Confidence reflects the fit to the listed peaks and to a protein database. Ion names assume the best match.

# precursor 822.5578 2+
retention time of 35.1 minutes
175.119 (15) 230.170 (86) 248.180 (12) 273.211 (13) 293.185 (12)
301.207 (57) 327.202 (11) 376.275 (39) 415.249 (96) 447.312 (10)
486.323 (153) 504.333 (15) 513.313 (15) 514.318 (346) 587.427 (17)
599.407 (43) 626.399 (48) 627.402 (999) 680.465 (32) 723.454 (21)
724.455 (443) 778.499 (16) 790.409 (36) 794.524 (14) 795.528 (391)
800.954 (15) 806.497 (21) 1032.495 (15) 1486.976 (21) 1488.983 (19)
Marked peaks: 376.275 -> y_1; 504.333 -> y_2; 587.427 -> b_1; 486.323 -> y_2-H2O; 599.407 -> y_3-H2O; 626.399 -> b_7-NH3++; 230.170 -> cleaved tag
Candidate sequences:
- [TMT6plex]-K[TMT6plex]LVEVIQK[TMT6plex] | good, 90%
Molecular formula: C68[13C]12H141N14[15N]3O18
Mass error: +3.4 ppm
Intensity explained: 13%
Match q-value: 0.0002
Source protein: OmpH family outer membrane protein (DQK91_20255, A0A6P1ZAS1)
Position in protein: 123-130
Protein's organism: Oceanidesulfovibrio marinus
Observed mass: 1643.101 Da
Order taken from the database: L2-I6

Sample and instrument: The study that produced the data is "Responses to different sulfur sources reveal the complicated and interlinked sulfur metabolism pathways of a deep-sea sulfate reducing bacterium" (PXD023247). The analysed material came from Oceanidesulfovibrio marinus. The sample: run type: fraction series; strain: CS1; material: cells. Digestion of the proteins employed trypsin. For these measurements the instrument was Q Exactive Plus and fragmentation was done by HCD.